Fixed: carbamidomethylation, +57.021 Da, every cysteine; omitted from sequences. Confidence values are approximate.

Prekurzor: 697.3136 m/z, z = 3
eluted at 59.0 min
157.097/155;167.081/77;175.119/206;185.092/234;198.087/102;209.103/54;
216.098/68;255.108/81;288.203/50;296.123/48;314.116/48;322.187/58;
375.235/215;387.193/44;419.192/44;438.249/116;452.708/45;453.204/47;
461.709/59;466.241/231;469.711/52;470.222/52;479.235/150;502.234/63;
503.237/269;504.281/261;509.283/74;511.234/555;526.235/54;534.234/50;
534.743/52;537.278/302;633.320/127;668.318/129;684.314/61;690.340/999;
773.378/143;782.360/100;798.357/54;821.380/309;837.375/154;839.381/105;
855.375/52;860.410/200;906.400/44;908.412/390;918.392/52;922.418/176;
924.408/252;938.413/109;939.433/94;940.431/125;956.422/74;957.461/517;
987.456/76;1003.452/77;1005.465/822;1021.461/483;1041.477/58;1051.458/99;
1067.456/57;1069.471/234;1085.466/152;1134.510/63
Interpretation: GSALHAMNGTEPSM(+15.99)GEESIR
Estimated confidence: favoured, 80%
Alternatives: GSALHAM(+15.99)NGTEPSMGEESIR (outside chance, 20%)
Positional isomers that this scan does not fully resolve.
From protein: Elongation factor Tu (tuf1, Q5LMR5)
Location: 168-187
Measured neutral mass: 2088.919 Da
Explained peaks for the leading candidate: y1+ 175.119, y2+ 288.203, y3+ 375.235, y4+ 504.281, y5+ 633.320, y6+ 690.340, y7+ 837.375, y7++ 419.192, y8+ 924.408, y9+ 1021.461, y9++ 511.234, b3+ 216.098, b5+ 466.241, b6+ 537.278, b7+ 668.318, b8+ 782.360, b9+ 839.381, b10+ 940.431, b11+ 1069.471, y7-CH4SO+ 773.378, y7-CH4SO++ 387.193, y8-CH4SO+ 860.410, y8-H2O+ 906.400, y9-CH4SO+ 957.461, y9-H2O+ 1003.452, y9-CH4SO++ 479.235, y9-H2O++ 502.234, b3-H2O+ 198.087, b10-H2O+ 922.418, b10-H2O++ 461.709, b11-H2O+ 1051.458, b11-H2O++ 526.235, a5+ 438.249, a6+ 509.283, a11+ 1041.477, internal PS-CO 157.097, internal PS-H2O 167.081, internal PS 185.092, internal HA 209.103, internal ALH 322.187

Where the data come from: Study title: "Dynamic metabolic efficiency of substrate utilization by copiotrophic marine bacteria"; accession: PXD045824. Species in the dataset: Alteromonas macleodii and Ruegeria pomeroyi DSS-3. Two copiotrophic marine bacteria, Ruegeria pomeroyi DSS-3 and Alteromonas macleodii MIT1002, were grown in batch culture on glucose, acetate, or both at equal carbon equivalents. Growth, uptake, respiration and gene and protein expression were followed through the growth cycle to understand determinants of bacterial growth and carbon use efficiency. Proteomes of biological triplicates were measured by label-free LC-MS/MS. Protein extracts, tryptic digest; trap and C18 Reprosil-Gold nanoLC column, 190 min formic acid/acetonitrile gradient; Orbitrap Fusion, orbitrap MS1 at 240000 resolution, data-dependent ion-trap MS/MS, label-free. Digested with trypsin. Measured on Orbitrap Fusion.